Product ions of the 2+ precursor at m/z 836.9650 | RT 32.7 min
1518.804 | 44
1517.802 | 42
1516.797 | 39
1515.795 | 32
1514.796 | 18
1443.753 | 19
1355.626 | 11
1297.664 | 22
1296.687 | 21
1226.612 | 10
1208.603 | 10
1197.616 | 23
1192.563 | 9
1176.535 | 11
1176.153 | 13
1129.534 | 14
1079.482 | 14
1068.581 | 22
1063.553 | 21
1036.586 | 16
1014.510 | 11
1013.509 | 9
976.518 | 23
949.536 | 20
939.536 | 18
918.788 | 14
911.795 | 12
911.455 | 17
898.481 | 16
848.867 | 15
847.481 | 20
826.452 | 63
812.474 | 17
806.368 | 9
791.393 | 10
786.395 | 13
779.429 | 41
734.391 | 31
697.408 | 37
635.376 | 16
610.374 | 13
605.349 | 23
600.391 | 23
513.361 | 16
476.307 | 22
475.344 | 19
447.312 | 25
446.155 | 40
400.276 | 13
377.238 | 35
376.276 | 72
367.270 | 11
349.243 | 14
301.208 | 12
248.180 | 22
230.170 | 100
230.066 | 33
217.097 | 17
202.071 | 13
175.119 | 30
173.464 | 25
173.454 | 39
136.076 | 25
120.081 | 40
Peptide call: [TMT6plex]-FVEELESYAK[TMT6plex] - 99%
PTMs: a TMT 6/10/11-plex tag on the N-terminus and a TMT 6/10/11-plex tag on K10; Mass error: +1.7 ppm; Cleavages seen: 9 of 9; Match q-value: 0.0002; Precursor neutral mass: 1671.915 Da; Stretches of unproven order: none
Peak identities: 120.081 immonium F | 136.076 immonium Y | 230.170 tag ion | 349.243 a1 | 376.276 y1 | 377.238 b1 | 447.312 y2 | 476.307 b2 | 605.349 b3 | 610.374 y3 | 697.408 y4 | 734.391 b4 | 826.452 y5 | 847.481 b5 | 939.536 y6 | 976.518 b6 | 1063.553 b7 | 1068.581 y7 | 1197.616 y8 | 1208.603 b8-H2O | 1226.612 b8 | 1296.687 y9 | 1297.664 b9

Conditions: Sample species: Homo sapiens. Conditions of this sample: material: sperm from semen; clinical group: normal. The proteins had been digested by trypsin. Measured on Orbitrap Fusion (HCD).